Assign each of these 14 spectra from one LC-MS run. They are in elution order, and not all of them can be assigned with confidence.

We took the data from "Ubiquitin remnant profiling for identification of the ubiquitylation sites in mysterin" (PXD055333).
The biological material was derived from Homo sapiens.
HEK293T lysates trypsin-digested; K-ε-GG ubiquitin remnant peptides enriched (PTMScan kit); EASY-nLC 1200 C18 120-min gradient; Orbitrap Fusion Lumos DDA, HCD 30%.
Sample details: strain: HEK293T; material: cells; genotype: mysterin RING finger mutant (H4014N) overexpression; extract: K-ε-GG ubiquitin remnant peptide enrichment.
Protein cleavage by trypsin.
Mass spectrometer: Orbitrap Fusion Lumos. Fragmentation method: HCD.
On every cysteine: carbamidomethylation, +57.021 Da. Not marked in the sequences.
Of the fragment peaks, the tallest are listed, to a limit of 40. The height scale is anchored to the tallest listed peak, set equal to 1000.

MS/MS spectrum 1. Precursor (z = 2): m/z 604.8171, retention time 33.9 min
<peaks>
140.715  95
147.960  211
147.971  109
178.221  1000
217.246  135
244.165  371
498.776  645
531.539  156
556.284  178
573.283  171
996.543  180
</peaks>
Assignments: 498.776 y(9)²⁺, 244.165 y(2), 996.543 y(9), 556.284 y(10)²⁺
Proposed peptide: PDPSK(+114.04)SAPAPK
Chance of being right: 90%
Also possible: none close
Mods: a diglycine remnant of ubiquitin on K5
Chemical formula: C52H85N15O18
Mass error: -0.0 ppm
Explained intensity: 42%

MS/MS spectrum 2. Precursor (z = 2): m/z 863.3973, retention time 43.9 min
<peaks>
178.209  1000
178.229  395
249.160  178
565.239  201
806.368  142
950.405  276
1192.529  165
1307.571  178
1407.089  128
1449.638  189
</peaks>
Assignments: 950.405 y(8), 565.239 y(4), 1449.638 y(12), 249.160 a(2), 1307.571 y(10), 1192.529 y(9)
Proposed peptide: YLAADK(+114.04)DGNVTCER
Chance of being right: 90%
Also possible: none close
Mods: a diglycine remnant of ubiquitin on K6
Chemical formula: C70H112N22O27S
Mass error: +0.7 ppm
Explained intensity: 42%

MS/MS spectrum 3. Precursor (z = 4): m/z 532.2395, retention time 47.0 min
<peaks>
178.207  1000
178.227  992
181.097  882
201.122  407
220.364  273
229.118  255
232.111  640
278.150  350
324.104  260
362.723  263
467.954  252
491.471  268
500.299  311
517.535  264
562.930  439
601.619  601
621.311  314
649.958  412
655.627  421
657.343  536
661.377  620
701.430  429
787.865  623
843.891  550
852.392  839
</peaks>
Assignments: 852.392 y(13)²⁺, 787.865 y(12)²⁺, 601.619 y(14)³⁺, 843.891 y(13)-NH3²⁺, 657.343 y(4), 278.150 y(2), 491.471 y(15)⁴⁺, 324.104 b(2)
Proposed peptide: YCVEEEEKAAEMHK(+114.04)MK
Chance of being right: 80%
Also possible: YCVEEEEK(+114.04)AAEMHKMK, probability 10%
The site of the modification is ambiguous.

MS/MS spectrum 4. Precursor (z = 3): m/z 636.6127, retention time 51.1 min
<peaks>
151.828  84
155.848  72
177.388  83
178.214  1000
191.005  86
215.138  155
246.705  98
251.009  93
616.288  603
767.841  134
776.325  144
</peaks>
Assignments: 616.288 y(5), 215.138 a(2), 776.325 y(6), 767.841 y(11)²⁺
Proposed peptide: EIMK(+114.04)LCENCPSCPR
Chance of being right: 60%
Also possible: none close

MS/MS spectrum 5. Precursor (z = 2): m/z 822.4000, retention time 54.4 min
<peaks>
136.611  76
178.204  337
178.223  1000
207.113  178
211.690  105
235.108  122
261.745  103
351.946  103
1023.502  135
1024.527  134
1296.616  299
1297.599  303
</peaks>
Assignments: 1296.616 y(11), 207.113 a(2), 1023.502 y(8), 235.108 b(2)
Proposed peptide: AYLGDTSEAK(+114.04)EFAK
Chance of being right: 50%
Also possible: AYLGDTSEAKEFAK(+114.04), probability 5%
The site of the modification is ambiguous.

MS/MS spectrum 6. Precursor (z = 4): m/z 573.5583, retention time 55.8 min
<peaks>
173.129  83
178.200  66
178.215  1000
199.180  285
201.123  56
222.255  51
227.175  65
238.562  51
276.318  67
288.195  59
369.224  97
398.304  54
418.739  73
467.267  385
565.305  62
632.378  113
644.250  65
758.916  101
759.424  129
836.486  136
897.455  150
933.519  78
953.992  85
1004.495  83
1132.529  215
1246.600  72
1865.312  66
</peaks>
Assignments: 467.267 y(7)²⁺, 199.180 a(2), 897.455 y(14)²⁺, 369.224 y(3), 953.992 y(15)²⁺, 933.519 y(7), 418.739 y(6)²⁺, 227.175 b(2), 565.305 int(PPQK(+114.04))
Proposed peptide: IIASLADRPYEEPPQK(+114.04)PPR
Chance of being right: 90%
Also possible: none close
Mods: a diglycine remnant of ubiquitin on K16
Chemical formula: C102H163N29O31
Mass error: -1.3 ppm
Explained intensity: 34%

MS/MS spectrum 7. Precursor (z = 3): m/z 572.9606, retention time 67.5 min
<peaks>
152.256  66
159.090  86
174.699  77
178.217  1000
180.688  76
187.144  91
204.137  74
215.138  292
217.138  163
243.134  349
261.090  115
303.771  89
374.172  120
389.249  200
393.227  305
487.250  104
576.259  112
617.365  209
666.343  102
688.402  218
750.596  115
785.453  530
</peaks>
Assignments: 785.453 y(6), 243.134 b(2), 393.227 y(6)²⁺, 215.138 a(2), 688.402 y(5), 617.365 y(4), 389.249 y(2), 374.172 b(3), 261.090 int(EM), 487.250 b(4)
Proposed peptide: LEMIAMENPADLK(+114.04)K
Chance of being right: 90%
Also possible: LEMIAMENPADLKK(+114.04), probability 10%
The site of the modification is ambiguous.
Mods: a diglycine remnant of ubiquitin on K13
Chemical formula: C73H125N19O24S2
Mass error: +0.8 ppm
Explained intensity: 54%

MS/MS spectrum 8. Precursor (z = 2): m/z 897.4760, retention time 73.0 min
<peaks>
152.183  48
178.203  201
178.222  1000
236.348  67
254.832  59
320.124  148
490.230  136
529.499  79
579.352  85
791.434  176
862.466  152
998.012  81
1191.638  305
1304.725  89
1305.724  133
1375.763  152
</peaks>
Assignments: 1191.638 y(10), 791.434 y(7), 1375.763 y(12), 862.466 y(8), 320.124 b(3), 490.230 b(5), 1305.724 y(11) iso1, 1304.725 y(11), 579.352 y(5)
Proposed peptide: DGFVALSK(+114.04)APDGYIVK
Chance of being right: 90%
Also possible: none close
Mods: a diglycine remnant of ubiquitin on K8
Chemical formula: C82H128N20O25
Mass error: +0.8 ppm
Explained intensity: 47%

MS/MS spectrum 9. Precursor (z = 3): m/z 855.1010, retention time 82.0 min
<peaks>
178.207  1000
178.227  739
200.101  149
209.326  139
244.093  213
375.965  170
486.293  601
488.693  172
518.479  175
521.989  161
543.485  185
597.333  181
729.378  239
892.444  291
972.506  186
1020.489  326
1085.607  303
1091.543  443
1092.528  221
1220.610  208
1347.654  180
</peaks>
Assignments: 486.293 y(4), 1091.543 y(9), 1020.489 y(8), 1085.607 b(9), 892.444 y(7), 729.378 y(6), 244.093 int(DQ), 972.506 b(8), 597.333 y(5)-NH3, 1347.654 y(11), 200.101 int(QA)
Proposed peptide: IAK(+114.04)MIVSDIMQQAQYDQPLEK
Chance of being right: 90%
Also possible: none close
Mods: a diglycine remnant of ubiquitin on K3
Chemical formula: C111H183N29O36S2
Mass error: -0.4 ppm
Explained intensity: 50%

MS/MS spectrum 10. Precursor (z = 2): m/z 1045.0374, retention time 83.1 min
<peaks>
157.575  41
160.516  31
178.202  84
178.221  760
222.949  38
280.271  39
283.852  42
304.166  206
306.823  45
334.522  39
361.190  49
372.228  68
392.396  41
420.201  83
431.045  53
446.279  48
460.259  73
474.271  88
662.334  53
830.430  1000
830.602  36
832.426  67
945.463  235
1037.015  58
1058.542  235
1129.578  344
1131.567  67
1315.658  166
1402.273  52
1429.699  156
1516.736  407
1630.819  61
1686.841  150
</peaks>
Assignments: 830.430 y(6), 1516.736 y(12), 1129.578 y(9), 945.463 y(7), 1058.542 y(8), 304.166 b(3), 1315.658 y(10), 1429.699 y(11), 1686.841 y(14), 420.201 y(3), 460.259 b(5), 662.334 y(4)
Proposed peptide: VGFVGISNWALDPAK(+114.04)MNR
Chance of being right: 99%
Also possible: none close
Mods: a diglycine remnant of ubiquitin on K15
Chemical formula: C93H145N27O26S
Mass error: +1.3 ppm
Explained intensity: 63%

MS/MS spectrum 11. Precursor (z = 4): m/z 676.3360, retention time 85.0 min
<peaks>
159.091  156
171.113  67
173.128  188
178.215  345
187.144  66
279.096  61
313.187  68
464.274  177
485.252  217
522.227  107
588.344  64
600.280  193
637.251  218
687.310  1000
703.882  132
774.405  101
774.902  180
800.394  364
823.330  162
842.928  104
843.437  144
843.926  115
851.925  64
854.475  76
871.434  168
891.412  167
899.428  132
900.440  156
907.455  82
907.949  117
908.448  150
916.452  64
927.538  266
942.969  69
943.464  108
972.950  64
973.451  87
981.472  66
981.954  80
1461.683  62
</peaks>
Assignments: 687.310 y(5), 800.394 y(6), 485.252 y(3), 600.280 y(4), 871.434 y(7), 908.448 b(15)-H2O²⁺ iso2, 843.437 b(14)-H2O²⁺ iso1, 703.882 b(12)-H2O²⁺, 907.949 b(15)-H2O²⁺ iso1, 943.464 b(16)-NH3²⁺, 842.928 b(14)-H2O²⁺, 907.455 b(15)-H2O²⁺, 942.969 b(16)-H2O²⁺, 313.187 b(3), 916.452 b(15)²⁺, 851.925 b(14)²⁺, 279.096 int(YD)
Proposed peptide: QLALK(+114.04)AFTHTAQYDEAISDYFR
Chance of being right: 90%
Also possible: none close
Mods: a diglycine remnant of ubiquitin on K5
Chemical formula: C122H180N32O38
Mass error: +0.5 ppm
Explained intensity: 50%

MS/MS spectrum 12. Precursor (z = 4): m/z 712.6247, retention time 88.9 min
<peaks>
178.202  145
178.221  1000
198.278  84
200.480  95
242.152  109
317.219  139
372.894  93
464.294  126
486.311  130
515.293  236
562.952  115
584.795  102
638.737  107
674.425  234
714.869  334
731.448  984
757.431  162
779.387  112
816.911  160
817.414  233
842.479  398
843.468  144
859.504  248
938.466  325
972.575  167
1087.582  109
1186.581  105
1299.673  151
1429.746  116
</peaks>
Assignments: 731.448 y(7), 842.479 y(8)-NH3, 714.869 b(12)²⁺, 938.466 b(17)²⁺, 859.504 y(8), 515.293 b(5), 674.425 y(6), 817.414 b(14)²⁺ iso1, 972.575 y(9), 757.431 b(6), 816.911 b(14)²⁺, 1299.673 b(11), 317.219 y(3), 464.294 y(4), 779.387 b(13)-H2O²⁺, 242.152 int(LQ), 1186.581 b(10), 584.795 b(10)-H2O²⁺
Proposed peptide: RVTSAK(+114.04)GWGELEFGAGDLQGPLFGLK
Chance of being right: 90%
Also possible: none close
Mods: a diglycine remnant of ubiquitin on K6
Chemical formula: C129H199N35O38
Mass error: -0.6 ppm
Explained intensity: 67%

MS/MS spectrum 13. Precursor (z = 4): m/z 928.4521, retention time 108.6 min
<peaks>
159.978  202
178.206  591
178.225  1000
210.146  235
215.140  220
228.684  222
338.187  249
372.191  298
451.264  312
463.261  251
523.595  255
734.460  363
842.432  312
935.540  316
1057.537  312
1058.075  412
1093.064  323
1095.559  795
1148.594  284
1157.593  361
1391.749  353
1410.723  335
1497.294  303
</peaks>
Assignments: 1095.559 y(9), 734.460 y(6), 1391.749 b(11)-H2O, 1410.723 y(12), 935.540 y(8), 451.264 y(3), 372.191 int(NSGL), 463.261 b(7)²⁺, 338.187 y(2)
Proposed peptide: IQK(+114.04)IQEALEELAEQGDDEFTDVCNSGLLLYR
Chance of being right: 60%
Also possible: none close

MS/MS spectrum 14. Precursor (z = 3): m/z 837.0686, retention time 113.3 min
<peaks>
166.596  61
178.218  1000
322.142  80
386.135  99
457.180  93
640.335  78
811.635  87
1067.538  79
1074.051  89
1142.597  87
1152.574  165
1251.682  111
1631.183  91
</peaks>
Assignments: 1152.574 y(8), 386.135 b(3), 457.180 b(4)
Proposed peptide: (+42.01)-MDPALAAQMSEAVAEK(+114.04)MLQYR
Chance of being right: 60%
Also possible: none close